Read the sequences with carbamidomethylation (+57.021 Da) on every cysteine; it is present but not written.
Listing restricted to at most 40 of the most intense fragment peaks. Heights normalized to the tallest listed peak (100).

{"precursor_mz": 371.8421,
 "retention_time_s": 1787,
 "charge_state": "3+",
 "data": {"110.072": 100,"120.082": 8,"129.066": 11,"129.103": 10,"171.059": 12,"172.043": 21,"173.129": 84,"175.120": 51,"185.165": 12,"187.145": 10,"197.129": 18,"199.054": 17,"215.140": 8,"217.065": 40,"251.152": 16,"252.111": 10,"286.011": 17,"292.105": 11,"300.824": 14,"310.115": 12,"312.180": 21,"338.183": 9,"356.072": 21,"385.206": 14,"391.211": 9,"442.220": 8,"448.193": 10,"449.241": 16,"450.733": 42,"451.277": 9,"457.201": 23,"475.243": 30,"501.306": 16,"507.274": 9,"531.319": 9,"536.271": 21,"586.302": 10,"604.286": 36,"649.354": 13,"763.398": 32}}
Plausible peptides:
#1 SLGDHEWNR, 0.98
Modifications: none; Chemical formula: C47H68N16O16; Calculated monoisotopic mass: 1112.4999 Da; Mass error: +4.1 ppm; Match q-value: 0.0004; Order not fixed by the main ion series: S1-L2, G3-H5, W7-N8
Interpreted peaks: 175.120 y1+, 475.243 y3+, 604.286 y4+, 457.201 y7++, 448.193 y7-H2O++, 173.129 a2+, 310.115 int(GDH), 110.072 imm(H)

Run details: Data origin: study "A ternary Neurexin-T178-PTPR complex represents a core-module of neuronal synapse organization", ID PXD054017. Organisms in this study: Mus musculus and Rattus norvegicus. The protein sample was treated with trypsin for digestion. Precursor fragmentation: HCD.